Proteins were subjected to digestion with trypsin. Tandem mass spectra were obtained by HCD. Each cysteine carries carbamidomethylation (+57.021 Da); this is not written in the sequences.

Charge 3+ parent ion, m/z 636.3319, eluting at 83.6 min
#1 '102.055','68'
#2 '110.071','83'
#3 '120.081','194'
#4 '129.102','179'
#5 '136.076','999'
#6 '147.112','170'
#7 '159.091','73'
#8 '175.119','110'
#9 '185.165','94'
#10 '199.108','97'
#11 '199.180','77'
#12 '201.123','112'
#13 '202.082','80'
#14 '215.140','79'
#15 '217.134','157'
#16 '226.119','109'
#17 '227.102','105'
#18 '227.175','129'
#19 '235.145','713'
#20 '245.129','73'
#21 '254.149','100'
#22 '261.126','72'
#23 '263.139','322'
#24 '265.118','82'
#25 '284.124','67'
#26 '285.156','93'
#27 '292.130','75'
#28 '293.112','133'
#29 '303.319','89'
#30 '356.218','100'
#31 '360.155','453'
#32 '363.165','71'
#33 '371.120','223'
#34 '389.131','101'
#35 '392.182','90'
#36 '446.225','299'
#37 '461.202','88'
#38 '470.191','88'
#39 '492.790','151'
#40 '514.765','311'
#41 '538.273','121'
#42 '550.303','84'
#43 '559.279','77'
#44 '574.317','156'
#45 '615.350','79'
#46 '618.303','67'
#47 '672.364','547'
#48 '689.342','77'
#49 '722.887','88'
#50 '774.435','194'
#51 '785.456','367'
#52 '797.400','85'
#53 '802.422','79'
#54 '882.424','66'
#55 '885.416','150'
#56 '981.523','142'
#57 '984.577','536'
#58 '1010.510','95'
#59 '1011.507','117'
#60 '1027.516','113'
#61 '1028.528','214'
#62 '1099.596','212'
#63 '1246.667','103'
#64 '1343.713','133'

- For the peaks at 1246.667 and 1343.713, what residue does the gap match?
  The peaks are 97.046 apart, matching proline (P) with residue mass 97.053.

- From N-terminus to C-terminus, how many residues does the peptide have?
  Length: 17 residues.

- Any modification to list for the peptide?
  No, nothing to report.

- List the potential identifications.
  VYEATPFDPITVKPSDK
Conf.: confident

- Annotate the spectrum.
  102.06 is imm. E; 120.08 is imm. F; 129.10 is y_1-H2O+; 136.08 is imm. Y; 147.11 is y_1+; 199.11 is int(TP); 201.12 is int(TV); 215.14 is int(IT); 235.15 is a_2+; 245.13 is b_2-H2O+; 263.14 is b_2+; 265.12 is int(YE-CO); 293.11 is int(YE); 360.16 is int(PFD); 392.18 is b_3+; 446.23 is y_4+; 461.20 is int(TPFD); 492.79 is y_9++; 550.30 is y_10++; 574.32 is y_5+; 672.36 is y_12++; 722.89 is y_13++; 774.44 is y_7+; 984.58 is y_9+; 1099.60 is y_10+; 1246.67 is y_11+; 1343.71 is y_12+

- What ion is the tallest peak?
  The identity of the m/z 136.076 peak is imm. Y: the immonium ion of tyrosine.

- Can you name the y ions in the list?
  y1, y4, y5, y7, y9, y10, y11, y12 and y13.

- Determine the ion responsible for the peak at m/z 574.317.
  Identity of m/z 574.317: y_5+ - the last 5 residues (KPSDK), charge 1+.